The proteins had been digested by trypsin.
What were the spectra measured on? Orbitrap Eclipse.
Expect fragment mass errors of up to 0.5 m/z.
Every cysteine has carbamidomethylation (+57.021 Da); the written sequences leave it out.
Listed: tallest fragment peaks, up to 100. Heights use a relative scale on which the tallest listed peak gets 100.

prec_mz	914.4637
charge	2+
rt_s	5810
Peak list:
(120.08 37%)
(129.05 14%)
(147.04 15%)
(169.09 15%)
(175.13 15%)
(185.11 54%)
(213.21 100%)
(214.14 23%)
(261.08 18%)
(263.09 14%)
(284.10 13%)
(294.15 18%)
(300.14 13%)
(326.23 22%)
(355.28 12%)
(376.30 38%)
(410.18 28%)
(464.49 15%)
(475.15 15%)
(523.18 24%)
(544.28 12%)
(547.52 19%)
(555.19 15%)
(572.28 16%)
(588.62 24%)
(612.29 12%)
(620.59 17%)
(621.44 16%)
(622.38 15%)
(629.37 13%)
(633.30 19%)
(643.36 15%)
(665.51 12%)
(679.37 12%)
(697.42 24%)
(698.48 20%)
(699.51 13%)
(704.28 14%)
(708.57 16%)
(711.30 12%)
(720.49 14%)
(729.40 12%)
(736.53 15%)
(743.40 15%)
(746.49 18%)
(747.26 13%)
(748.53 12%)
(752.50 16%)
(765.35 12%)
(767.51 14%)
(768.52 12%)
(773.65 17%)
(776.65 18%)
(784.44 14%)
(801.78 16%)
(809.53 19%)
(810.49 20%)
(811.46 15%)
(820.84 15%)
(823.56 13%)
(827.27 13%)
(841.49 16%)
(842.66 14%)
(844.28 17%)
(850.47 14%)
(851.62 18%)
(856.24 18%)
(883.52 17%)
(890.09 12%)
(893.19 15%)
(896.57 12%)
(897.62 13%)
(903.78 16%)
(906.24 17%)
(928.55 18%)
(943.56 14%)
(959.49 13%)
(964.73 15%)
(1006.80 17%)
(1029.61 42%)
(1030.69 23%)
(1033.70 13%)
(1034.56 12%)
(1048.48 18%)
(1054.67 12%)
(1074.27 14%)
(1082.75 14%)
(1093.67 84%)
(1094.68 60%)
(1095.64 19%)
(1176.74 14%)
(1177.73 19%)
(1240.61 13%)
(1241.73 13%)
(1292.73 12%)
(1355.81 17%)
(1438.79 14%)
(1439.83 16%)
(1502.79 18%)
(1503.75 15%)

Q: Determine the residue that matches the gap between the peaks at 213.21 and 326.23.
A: Difference 113.02, in line with leucine or isoleucine (L/I) (residue mass 113.08).

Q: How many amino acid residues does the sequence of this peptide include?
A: 15 amino acid residues.

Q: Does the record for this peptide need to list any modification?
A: Yes - oxidation on M6 and oxidation on M10.

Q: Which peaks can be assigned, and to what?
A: 147.04 [y1]; 294.15 [y2]; 697.42 [y6]; 810.49 [y7]; 1093.67 [y9]; 547.52 [y9++]; 1240.61 [y10]; 1355.81 [y11]; 1502.79 [y12]; 213.21 [b2]; 326.23 [b3]; 679.37 [y6-H2O]; 185.11 [a2]; 120.08 [immonium F]; 1094.68 [y9 13C]; 1241.73 [y10 13C]; 1503.75 [y12 13C]

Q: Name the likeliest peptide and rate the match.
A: IVIFDM(ox)PWLM(ox)NAAFK
Conf.: firm

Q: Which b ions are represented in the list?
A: b2 and b3.

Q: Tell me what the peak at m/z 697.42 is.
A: The peak at m/z 697.42 comes from y6, that is, the last 6 residues (MNAAFK), charge 1+.

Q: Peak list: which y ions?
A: y1, y2, y6, y7, y9, y10, y11 and y12.

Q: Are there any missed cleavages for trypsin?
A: There are none.